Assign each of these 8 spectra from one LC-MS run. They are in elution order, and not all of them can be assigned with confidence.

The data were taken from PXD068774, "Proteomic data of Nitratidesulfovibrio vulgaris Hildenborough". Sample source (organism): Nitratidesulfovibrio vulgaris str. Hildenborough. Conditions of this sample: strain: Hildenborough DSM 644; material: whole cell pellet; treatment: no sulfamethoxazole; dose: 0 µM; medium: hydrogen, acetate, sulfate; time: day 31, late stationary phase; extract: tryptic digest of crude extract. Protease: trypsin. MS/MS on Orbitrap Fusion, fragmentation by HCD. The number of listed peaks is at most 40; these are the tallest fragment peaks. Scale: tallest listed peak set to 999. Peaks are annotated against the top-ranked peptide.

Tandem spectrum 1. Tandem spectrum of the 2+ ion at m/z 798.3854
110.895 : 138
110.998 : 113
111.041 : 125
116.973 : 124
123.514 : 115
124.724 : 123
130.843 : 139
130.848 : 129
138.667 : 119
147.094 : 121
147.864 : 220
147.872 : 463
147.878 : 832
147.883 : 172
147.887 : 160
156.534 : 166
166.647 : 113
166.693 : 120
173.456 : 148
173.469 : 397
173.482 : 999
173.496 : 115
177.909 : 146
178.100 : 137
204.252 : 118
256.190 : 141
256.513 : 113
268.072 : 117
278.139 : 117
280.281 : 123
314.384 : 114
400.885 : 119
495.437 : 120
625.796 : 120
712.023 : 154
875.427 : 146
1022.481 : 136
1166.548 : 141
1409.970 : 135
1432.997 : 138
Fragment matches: 875.43 is y8, 1022.48 is y9 +F, 1166.55 is y11 +GS, 625.80 is y12-NH3++
First choice: LSAGTGSFETGANVER
Conf.: low, 60%
Other candidates: none of these - low, 40%

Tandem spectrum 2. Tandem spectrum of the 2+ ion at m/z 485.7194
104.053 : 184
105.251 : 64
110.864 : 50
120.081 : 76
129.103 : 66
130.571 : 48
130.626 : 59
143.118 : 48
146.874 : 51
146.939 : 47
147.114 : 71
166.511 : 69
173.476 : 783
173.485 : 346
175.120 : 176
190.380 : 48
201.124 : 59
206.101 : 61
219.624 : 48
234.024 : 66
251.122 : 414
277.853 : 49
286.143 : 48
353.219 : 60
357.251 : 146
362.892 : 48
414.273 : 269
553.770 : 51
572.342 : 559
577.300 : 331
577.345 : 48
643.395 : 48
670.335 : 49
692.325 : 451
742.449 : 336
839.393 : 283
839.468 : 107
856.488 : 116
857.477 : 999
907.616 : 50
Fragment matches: 175.12 is y1 +R, 577.30 is y5, 692.33 is y6 +D, 839.39 is y7 +F, 251.12 is a2, 104.05 is immonium M, 120.08 is immonium F
First choice: MFDSLSDR
Conf.: high, 85%
Other candidates: none of these - very low, 15%
Likely co-fragmented peptide: INGISAGPIK, 2+, precursor 485.29. Ions: 147.11 is y1, 357.25 is y3, 414.27 is y4, 572.34 is y6, 742.45 is y8, 856.49 is y9

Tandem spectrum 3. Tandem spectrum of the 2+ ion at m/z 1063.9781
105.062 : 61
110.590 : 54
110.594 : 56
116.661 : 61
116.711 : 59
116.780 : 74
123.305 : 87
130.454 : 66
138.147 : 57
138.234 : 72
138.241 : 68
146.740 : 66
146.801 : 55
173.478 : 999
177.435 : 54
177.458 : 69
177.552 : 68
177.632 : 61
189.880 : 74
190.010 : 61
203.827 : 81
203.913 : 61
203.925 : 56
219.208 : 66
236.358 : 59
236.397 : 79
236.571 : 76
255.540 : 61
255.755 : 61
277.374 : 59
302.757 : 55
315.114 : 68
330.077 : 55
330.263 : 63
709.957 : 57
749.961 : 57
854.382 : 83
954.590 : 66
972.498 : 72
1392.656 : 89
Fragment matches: 972.50 is y9, 1392.66 is y12 +PYC[Carbamidomethyl]
First choice: VFSSPGC[Carbamidomethyl]PYC[Carbamidomethyl]PAQC[Carbamidomethyl]ANAIK
Conf.: low, 60%
Other candidates: none of these - low, 40%

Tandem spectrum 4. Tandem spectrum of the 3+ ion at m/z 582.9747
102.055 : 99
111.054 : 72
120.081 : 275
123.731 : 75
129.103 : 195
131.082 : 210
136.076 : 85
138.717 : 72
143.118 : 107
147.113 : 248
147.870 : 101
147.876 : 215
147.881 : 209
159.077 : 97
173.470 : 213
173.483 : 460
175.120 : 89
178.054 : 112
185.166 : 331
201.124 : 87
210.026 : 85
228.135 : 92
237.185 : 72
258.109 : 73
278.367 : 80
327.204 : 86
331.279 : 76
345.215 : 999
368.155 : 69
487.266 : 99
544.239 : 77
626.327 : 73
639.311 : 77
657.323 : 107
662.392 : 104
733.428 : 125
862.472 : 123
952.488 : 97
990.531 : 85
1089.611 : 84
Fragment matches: no assignments
First choice: not identified

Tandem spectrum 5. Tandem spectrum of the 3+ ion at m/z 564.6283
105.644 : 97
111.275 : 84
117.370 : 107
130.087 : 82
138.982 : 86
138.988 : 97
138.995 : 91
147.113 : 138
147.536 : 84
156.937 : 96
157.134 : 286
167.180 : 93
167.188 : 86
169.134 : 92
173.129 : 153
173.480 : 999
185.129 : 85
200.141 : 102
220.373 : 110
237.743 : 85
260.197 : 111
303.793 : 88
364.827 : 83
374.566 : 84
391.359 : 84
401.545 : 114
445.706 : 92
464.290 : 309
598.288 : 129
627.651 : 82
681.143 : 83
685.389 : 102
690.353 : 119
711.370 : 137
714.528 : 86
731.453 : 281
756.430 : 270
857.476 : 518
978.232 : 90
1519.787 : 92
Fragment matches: no assignments
First choice: no peptide assigned

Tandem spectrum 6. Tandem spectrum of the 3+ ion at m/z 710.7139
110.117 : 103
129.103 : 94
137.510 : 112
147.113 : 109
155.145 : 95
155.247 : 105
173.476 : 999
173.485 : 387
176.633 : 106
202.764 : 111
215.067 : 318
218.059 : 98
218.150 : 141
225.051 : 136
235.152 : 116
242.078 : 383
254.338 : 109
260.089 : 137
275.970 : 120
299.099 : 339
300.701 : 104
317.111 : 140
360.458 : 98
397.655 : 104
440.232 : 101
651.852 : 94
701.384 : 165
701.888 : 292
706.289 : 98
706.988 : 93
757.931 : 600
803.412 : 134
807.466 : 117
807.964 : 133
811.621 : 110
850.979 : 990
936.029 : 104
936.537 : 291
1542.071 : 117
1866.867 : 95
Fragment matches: no assignments
First choice: none found

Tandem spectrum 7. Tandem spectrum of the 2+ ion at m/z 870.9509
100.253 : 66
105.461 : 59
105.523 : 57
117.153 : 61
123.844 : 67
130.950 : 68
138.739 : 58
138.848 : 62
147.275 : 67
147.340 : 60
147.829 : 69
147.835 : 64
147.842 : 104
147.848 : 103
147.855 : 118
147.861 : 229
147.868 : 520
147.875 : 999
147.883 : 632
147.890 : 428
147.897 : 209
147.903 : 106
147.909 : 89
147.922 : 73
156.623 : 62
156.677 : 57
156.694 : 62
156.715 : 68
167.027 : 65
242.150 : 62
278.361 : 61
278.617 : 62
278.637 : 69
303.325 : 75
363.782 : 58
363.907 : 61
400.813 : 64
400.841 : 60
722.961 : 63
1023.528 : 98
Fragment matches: 1023.53 is y9, 242.15 is b2 +IQ
First choice: IQFEVTPAFEGFSIR
Conf.: very low, 35%
Other candidates: none of these - moderate, 65%

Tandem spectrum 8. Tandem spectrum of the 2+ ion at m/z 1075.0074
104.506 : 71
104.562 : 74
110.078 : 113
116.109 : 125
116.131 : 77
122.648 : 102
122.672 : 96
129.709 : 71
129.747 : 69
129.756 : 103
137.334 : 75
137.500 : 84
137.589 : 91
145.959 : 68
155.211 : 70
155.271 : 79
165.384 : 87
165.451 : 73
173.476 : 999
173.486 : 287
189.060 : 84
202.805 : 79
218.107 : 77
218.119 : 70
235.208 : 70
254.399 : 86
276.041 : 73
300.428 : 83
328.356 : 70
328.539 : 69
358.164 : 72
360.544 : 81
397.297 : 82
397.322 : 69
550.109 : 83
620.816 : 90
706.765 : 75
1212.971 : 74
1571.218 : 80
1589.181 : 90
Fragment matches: no assignments
First choice: unknown